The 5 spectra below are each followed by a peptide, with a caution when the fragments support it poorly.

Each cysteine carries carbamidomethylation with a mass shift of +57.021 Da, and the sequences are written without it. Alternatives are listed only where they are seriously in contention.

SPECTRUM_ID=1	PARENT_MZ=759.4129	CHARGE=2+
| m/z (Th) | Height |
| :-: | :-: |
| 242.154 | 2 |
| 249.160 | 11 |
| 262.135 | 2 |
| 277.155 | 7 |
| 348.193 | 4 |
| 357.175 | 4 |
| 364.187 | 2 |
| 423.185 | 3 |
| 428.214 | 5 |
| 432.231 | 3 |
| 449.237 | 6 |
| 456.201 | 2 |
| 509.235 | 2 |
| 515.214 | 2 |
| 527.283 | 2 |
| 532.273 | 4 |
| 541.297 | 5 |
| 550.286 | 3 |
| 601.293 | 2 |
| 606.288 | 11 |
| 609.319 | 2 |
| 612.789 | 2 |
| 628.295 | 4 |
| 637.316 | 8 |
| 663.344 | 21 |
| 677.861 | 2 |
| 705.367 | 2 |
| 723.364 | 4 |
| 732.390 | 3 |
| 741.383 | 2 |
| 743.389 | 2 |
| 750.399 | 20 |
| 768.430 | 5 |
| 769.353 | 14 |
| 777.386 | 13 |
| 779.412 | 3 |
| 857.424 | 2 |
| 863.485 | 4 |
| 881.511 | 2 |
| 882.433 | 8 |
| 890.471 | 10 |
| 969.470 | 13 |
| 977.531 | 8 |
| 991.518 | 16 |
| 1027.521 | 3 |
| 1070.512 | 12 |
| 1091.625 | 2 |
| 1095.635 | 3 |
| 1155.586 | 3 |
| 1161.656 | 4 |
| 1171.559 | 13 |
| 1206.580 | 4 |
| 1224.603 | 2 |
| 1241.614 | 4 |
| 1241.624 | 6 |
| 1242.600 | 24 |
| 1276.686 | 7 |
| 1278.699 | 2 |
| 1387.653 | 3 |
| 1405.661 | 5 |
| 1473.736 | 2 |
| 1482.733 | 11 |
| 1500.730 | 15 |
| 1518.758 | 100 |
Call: LQDAINILK[hydroxyisobutyryl]EM[Oxidation]K
Confidence: 0.90
Assigned peaks: 242.154 b2, 357.175 b3, 423.185 y3, 428.214 b4, 541.297 b5, 637.316 y4, 677.861 b11-NH3++, 732.390 y5-H2O, 750.399 y5, 768.430 b7, 863.485 y6, 881.511 b8, 977.531 y7, 1095.635 b9, 1161.656 y9, 1276.686 y10

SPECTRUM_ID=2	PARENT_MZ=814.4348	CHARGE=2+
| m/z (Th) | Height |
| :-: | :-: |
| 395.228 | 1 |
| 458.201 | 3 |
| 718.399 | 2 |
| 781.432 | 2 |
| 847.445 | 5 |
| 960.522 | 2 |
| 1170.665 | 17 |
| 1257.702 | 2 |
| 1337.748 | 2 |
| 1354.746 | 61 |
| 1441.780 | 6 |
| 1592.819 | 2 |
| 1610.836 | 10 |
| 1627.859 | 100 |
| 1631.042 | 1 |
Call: WSPSPLIEDLK[hydroxyisobutyryl]EK
Confidence: 0.85
Other contenders: another sequence or form, 0.15
Assigned peaks: 395.228 int(PSPL), 458.201 b4, 718.399 y5, 781.432 b7, 847.445 y6, 960.522 y7, 1170.665 y9, 1257.702 y10, 1354.746 y11, 1441.780 y12, 1627.859 precursor

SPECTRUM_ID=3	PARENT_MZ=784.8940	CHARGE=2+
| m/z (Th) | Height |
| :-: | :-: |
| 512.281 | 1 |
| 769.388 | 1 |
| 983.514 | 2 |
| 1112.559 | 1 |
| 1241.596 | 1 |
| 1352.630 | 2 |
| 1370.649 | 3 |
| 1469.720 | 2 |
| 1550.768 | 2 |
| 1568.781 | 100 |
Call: VVEEEK[hydroxyisobutyryl]QEHVEK
Confidence: 0.40
Other contenders: another sequence or form, 0.60
Assigned peaks: 512.281 y4, 769.388 y6, 983.514 y7, 1112.559 y8, 1241.596 y9, 1352.630 y10-H2O, 1370.649 y10, 1469.720 y11, 1568.781 precursor

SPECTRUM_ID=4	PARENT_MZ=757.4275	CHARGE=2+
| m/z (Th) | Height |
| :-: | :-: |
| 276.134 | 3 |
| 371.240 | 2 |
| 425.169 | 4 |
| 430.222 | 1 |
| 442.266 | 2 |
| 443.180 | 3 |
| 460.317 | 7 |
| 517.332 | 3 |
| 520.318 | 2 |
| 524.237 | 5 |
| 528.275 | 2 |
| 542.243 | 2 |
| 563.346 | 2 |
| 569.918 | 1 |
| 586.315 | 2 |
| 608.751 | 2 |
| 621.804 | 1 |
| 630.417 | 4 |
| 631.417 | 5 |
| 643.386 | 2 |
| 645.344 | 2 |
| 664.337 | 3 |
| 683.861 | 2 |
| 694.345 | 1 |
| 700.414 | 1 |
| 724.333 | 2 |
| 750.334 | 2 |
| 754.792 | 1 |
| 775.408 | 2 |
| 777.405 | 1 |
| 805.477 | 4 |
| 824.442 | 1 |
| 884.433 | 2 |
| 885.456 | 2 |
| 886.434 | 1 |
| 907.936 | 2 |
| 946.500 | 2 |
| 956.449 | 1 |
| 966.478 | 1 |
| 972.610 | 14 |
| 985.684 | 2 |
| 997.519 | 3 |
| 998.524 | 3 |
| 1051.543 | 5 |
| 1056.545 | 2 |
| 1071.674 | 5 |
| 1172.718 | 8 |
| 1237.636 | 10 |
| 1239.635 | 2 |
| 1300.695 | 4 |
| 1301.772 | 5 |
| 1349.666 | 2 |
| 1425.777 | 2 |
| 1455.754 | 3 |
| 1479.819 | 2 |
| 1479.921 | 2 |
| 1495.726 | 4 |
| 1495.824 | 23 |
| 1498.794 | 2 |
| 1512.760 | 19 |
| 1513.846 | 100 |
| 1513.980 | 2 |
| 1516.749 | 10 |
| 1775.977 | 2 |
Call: DPETVK[hydroxyisobutyryl]QLGSILK
Confidence: 0.90
Assigned peaks: 425.169 b4-H2O, 442.266 int(VK[hydroxyisobutyryl]Q), 443.180 b4, 460.317 y4, 517.332 y5, 524.237 b5-H2O, 542.243 b5, 630.417 y6, 884.433 b7, 972.610 y8, 997.519 b8, 998.524 b8 isotope, 1071.674 y9, 1172.718 y10, 1237.636 b11-NH3, 1301.772 y11, 1513.846 precursor

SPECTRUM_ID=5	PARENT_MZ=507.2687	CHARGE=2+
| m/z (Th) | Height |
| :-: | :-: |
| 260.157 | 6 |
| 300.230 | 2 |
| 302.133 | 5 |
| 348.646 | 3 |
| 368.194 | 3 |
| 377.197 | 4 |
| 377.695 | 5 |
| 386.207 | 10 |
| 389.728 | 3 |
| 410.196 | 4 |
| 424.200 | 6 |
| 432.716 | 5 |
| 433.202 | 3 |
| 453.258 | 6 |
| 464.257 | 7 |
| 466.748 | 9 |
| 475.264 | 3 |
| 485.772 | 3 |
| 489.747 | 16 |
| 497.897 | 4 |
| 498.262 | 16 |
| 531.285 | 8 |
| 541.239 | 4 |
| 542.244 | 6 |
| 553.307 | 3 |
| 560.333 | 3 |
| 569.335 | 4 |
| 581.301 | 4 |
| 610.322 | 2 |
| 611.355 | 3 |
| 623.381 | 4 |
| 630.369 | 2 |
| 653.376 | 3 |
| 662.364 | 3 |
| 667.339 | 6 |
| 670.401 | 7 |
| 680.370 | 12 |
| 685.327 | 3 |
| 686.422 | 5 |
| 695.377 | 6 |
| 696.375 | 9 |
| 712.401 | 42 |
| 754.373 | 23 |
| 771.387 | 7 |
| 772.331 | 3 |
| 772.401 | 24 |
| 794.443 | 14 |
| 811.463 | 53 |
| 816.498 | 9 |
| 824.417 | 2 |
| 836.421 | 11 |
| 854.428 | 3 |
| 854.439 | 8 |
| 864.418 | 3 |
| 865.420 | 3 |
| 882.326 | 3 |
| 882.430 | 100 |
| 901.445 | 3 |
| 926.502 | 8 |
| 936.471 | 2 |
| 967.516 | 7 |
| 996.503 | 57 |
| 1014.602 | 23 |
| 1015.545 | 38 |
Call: SDVTHK[hydroxyisobutyryl]QL
Confidence: 0.90
Assigned peaks: 260.157 y2, 302.133 b3, 377.695 b6++, 432.716 b7-H2O++, 433.202 b7-NH3++, 498.262 precursor-H2O++, 581.301 int(THK[hydroxyisobutyryl]Q), 611.355 y4, 695.377 y5-NH3, 712.401 y5, 754.373 b6, 794.443 y6-NH3, 811.463 y6, 854.439 a7, 864.418 b7-H2O, 865.420 b7-NH3, 882.430 b7, 926.502 y7

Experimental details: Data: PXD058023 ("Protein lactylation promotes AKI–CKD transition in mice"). The sample material stems from Mus musculus. Proteins were subjected to digestion with trypsin. Tandem mass spectra were obtained on timsTOF Pro. Fragment m/z values are singly charged equivalents where a charge could be assigned, and as recorded otherwise.